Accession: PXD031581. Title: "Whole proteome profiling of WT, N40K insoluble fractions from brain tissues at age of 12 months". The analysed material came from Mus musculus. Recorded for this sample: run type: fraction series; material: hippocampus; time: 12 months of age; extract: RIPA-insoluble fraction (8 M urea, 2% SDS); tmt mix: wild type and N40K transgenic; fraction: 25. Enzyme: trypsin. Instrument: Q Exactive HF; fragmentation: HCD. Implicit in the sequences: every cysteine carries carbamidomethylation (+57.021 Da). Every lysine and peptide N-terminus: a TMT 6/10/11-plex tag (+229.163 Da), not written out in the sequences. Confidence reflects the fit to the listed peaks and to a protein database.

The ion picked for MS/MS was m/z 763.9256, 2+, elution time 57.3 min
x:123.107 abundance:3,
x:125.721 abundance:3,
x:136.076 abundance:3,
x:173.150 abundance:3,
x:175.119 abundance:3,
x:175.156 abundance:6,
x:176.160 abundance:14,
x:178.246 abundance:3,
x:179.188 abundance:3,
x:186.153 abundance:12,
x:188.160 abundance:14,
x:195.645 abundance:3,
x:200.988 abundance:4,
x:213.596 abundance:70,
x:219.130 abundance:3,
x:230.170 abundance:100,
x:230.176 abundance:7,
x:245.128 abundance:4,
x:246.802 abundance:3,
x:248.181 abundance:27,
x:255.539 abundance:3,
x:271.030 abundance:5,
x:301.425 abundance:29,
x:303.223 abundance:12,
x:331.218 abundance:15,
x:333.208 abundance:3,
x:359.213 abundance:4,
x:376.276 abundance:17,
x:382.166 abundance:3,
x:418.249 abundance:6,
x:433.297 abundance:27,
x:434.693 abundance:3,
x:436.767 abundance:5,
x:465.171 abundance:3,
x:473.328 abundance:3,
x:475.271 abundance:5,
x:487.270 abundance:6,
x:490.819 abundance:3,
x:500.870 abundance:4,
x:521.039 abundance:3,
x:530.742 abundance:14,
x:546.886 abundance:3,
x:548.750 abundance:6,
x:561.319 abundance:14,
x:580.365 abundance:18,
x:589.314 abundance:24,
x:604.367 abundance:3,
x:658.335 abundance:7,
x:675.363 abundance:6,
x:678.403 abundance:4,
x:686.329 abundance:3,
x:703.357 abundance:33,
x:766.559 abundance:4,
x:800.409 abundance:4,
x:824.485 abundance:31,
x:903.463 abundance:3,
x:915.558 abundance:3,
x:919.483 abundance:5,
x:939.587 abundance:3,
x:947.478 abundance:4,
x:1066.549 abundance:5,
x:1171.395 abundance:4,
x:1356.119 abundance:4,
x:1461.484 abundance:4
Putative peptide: TSGNNPFFGK [0.99]
Modifications: only the fixed ones
Intensity explained: 49%
Cleavages seen: 9 of 9
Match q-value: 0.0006
From protein: Protein DOP1B (Dop1b, Q3UHQ6)
Residues: 838-847
Order not fixed by the main ion series: none
Annotated peaks:
230.170 → cleaved tag
703.357 → b5
824.485 → y5
433.297 → y2
589.314 → b4
580.365 → y3
376.276 → y1
331.218 → b1
561.319 → a4
303.223 → a1
418.249 → b2
675.363 → a5
475.271 → b3
919.483 → a7
947.478 → b7
800.409 → b6
686.329 → b5-17